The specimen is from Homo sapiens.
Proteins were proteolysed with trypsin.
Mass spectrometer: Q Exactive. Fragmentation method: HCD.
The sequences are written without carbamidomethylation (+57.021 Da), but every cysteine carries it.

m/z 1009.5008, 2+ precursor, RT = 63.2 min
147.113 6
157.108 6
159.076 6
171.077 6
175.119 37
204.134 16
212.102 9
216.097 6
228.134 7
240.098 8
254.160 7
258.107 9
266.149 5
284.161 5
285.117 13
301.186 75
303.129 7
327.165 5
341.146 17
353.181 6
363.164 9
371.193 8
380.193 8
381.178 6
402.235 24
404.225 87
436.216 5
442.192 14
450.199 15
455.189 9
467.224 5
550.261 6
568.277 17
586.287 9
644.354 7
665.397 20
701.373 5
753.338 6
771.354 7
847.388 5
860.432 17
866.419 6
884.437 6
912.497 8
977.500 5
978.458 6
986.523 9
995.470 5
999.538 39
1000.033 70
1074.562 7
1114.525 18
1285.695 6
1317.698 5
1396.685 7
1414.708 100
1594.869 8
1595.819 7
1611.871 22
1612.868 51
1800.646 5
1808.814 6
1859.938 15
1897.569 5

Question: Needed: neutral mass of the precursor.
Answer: Taking the proton mass 1.00728 off the m/z and then multiplying by 2 gives 2016.987 Da.

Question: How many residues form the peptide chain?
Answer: The peptide has 20 residues.

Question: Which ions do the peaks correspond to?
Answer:
* 147.11 = y1 +K
* 204.13 = y2 +G
* 301.19 = y3 +P
* 402.24 = y4 +T
* 644.35 = y6 +LE
* 860.43 = y8 +SE
* 1074.56 = y10 +TL
* 1414.71 = y13 +PNE
* 216.10 = b3 +GSA
* 303.13 = b4 +S
* 284.16 = y3-NH3
* 1396.69 = y13-H2O
* 285.12 = b4-H2O
* 586.29 = b7-H2O
* 341.15 = int PNE
* 442.19 = int PNET

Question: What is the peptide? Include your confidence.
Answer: GSASTSLPNETLSELETPGK
Match confidence: confident

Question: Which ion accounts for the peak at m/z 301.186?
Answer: At m/z 301.186 the ion is y3, which denotes the last 3 residues (PGK), charge 1+.

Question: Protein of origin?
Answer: Transcription cofactor vestigial-like protein 1 (VGLL1, Q99990), residues 220 to 239.